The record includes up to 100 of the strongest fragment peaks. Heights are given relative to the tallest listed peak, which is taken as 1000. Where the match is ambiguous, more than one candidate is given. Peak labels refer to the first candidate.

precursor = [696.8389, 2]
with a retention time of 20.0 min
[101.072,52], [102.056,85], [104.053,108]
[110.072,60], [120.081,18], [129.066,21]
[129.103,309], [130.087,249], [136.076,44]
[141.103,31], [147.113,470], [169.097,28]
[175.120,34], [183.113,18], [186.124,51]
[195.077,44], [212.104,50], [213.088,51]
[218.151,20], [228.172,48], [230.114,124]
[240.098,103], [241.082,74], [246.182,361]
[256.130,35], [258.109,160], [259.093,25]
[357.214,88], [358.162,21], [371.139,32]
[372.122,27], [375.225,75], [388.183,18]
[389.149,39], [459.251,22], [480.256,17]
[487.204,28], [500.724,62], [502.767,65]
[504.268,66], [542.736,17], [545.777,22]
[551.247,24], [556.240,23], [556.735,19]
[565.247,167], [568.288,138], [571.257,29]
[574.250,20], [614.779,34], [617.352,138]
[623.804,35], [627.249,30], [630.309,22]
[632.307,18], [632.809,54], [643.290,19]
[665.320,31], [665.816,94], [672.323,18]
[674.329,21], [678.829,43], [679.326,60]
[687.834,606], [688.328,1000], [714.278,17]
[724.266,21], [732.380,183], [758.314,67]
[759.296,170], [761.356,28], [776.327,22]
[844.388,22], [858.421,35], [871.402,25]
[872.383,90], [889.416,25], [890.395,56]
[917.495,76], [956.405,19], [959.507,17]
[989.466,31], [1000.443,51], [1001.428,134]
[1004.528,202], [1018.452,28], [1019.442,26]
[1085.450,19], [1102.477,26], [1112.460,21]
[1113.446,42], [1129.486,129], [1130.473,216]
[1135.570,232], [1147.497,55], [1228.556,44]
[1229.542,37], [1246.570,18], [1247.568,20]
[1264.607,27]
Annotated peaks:
147.11,y1
246.18,y2
375.23,y3
504.27,y4
617.35,y5
732.38,y6
917.50,y7
459.25,y7(2+)
1004.53,y8
502.77,y8(2+)
1135.57,y9
568.29,y9(2+)
1264.61,y10
632.81,y10(2+)
258.11,b2
389.15,b3
776.33,b6
889.42,b7
1018.45,b8
1147.50,b9
574.25,b9(2+)
1246.57,b10
129.10,y1-18
130.09,y1-17
228.17,y2-18
357.21,y3-18
623.80,y10-18(2+)
240.10,b2-18
241.08,b2-17
371.14,b3-18
372.12,b3-17
643.29,b5-18
758.31,b6-18
759.30,b6-17
871.40,b7-18
872.38,b7-17
1000.44,b8-18
1001.43,b8-17
500.72,b8-18(2+)
1129.49,b9-18
1130.47,b9-17
565.25,b9-18(2+)
1228.56,b10-18
1229.54,b10-17
614.78,b10-18(2+)
101.07,a1
230.11,a2
687.83,p-18(2+)
688.33,p-17(2+)
259.09,int EE
358.16,int DLE
388.18,int SK[Carbamidomethyl]D
487.20,int DLEE
102.06,Imm-E
104.05,Imm-M
1247.57,b10 iso1
Match: QEMSK[Carbamidomethyl]DLEEVK (confidence 0.90)
Modifications: carbamidomethylation on K5 | Molecular formula: C57H97N15O23S | Monoisotopic mass: 1391.6602 Da | Precursor error: +2.2 ppm | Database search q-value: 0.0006 | Protein: Apolipoprotein A-I (APOA1, P02647) | Position in protein: 108-118 | Protein's organism: Homo sapiens | Observed mass: 1391.663 Da

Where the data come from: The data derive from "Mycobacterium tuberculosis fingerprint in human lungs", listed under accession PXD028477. Species listed for the study: Homo sapiens and Mycobacterium tuberculosis H37Rv. Experimental condition: material: exhaled breath condensate; extract: total protein, trypsin digest. The proteins were cleaved with trypsin. The mass spectrometer used for acquisition was Q Exactive HF-X.